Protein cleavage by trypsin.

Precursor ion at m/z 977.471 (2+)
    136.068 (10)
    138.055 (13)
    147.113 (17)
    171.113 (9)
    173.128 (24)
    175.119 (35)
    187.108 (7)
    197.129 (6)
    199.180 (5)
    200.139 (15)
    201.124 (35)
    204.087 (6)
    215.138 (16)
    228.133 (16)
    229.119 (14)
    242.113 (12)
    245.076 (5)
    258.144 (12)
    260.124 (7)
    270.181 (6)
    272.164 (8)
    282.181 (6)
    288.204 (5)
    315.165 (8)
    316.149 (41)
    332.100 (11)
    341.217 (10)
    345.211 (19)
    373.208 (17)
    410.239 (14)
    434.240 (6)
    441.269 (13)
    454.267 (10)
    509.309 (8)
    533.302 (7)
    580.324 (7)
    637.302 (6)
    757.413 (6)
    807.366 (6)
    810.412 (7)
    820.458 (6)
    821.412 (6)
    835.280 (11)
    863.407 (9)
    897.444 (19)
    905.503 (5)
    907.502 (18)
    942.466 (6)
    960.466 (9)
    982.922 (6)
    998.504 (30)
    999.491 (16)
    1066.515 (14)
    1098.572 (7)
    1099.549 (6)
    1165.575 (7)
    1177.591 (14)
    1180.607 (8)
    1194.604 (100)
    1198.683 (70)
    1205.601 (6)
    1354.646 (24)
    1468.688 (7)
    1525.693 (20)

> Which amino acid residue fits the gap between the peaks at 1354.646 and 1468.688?
The observed gap, 114.042, agrees with the residue mass of asparagine (N), 114.043.

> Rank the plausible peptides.
SLDLGNC(+57.02)PVTSTENYRK
Estimated probability: 99%
Next best: nothing close

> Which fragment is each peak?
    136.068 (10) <none>
    138.055 (13) <none>
    147.113 (17) <y1+>
    171.113 (9) <none>
    173.128 (24) <a2+>
    175.119 (35) <none>
    187.108 (7) <none>
    197.129 (6) <none>
    199.180 (5) <none>
    200.139 (15) <none>
    201.124 (35) <b2+>
    204.087 (6) <none>
    215.138 (16) <none>
    228.133 (16) <none>
    229.119 (14) <none>
    242.113 (12) <none>
    245.076 (5) <none>
    258.144 (12) <none>
    260.124 (7) <none>
    270.181 (6) <none>
    272.164 (8) <none>
    282.181 (6) <none>
    288.204 (5) <none>
    315.165 (8) <none>
    316.149 (41) <b3+>
    332.100 (11) <none>
    341.217 (10) <none>
    345.211 (19) <none>
    373.208 (17) <none>
    410.239 (14) <none>
    434.240 (6) <none>
    441.269 (13) <none>
    454.267 (10) <none>
    509.309 (8) <none>
    533.302 (7) <none>
    580.324 (7) <y4+>
    637.302 (6) <none>
    757.413 (6) <none>
    807.366 (6) <none>
    810.412 (7) <y6+>
    820.458 (6) <none>
    821.412 (6) <none>
    835.280 (11) <none>
    863.407 (9) <none>
    897.444 (19) <y7+>
    905.503 (5) <none>
    907.502 (18) <none>
    942.466 (6) <none>
    960.466 (9) <none>
    982.922 (6) <none>
    998.504 (30) <none>
    999.491 (16) <none>
    1066.515 (14) <none>
    1098.572 (7) <none>
    1099.549 (6) <none>
    1165.575 (7) <none>
    1177.591 (14) <y10-NH3+>
    1180.607 (8) <none>
    1194.604 (100) <y10+>
    1198.683 (70) <none>
    1205.601 (6) <none>
    1354.646 (24) <y11+>
    1468.688 (7) <y12+>
    1525.693 (20) <y13+>